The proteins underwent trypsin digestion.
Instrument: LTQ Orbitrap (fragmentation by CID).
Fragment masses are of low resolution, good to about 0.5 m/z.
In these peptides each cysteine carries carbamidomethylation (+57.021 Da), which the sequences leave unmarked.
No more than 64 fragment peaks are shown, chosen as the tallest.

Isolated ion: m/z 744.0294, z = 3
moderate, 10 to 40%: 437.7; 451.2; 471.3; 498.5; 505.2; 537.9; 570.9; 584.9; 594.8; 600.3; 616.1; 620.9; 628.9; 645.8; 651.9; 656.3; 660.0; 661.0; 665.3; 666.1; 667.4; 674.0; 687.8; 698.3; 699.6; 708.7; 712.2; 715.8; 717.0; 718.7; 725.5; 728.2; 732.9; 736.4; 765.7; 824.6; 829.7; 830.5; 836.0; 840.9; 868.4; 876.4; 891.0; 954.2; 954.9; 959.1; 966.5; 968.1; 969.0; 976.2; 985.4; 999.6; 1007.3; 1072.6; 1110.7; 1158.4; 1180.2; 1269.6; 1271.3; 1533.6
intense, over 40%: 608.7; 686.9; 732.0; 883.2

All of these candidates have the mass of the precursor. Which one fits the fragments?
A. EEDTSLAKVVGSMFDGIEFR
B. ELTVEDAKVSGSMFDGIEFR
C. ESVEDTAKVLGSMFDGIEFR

The peptide is ESVEDTAKVLGSMFDGIEFR (C). In terms of matched b and y ions, the counts are 11 for A, 12 for B and 15 for C.

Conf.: almost certain, 99%
Fragment annotation: 451.2 (y3), 883.2 (y7), 1158.4 (y10), 1271.3 (y11), 836.0 (y15²⁺), 1007.3 (y18²⁺), 732.0 (b7), 959.1 (b9), 608.7 (b12²⁺), 674.0 (b13²⁺), 954.9 (b18²⁺), 665.3 (b13-H2O²⁺), 732.9 (b7 13C)